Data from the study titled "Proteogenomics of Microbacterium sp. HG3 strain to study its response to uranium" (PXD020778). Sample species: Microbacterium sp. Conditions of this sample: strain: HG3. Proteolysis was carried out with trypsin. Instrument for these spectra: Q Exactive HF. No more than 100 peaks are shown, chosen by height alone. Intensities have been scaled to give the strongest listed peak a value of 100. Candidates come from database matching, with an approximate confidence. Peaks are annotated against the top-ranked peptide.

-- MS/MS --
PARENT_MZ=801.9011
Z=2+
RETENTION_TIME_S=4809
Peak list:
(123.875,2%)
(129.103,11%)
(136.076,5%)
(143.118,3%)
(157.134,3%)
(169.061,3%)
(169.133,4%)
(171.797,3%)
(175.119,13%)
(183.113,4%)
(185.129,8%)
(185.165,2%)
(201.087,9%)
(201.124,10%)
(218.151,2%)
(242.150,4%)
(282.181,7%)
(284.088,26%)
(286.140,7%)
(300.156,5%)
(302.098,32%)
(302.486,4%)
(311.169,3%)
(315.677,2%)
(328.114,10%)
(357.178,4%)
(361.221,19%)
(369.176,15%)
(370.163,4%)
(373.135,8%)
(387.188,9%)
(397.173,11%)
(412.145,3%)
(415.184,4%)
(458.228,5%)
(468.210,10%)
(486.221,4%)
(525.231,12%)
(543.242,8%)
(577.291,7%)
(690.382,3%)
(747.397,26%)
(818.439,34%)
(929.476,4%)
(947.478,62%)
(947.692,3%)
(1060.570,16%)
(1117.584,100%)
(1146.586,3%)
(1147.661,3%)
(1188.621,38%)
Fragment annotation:
157.13	int LA-CO
169.06	b2-H2O+
175.12	y1+
185.13	int LA
201.09	int EA
242.15	int LAG
284.09	b3-H2O+
286.14	int GDL
300.16	int DLA
302.10	b3+
357.18	int GDLA
361.22	y3+
387.19	a4+
397.17	b4-H2O+
415.18	b4+
458.23	a5+
468.21	b5-H2O+
486.22	b5+
525.23	b6-H2O+
543.24	b6+
577.29	y5+
690.38	y6+
747.40	y7+
818.44	y8+
929.48	y9-H2O+
947.48	y9+
1060.57	y10+
1117.58	y11+
1188.62	y12+
Interpretation: EGDLAGIEAGLTDSVR, confident, 99%
Modifications: none
Chemical formula: C66H111N19O27
Monoisotopic mass: 1601.7897 Da
Error: -1.3 ppm
Precursor neutral mass: 1601.788 Da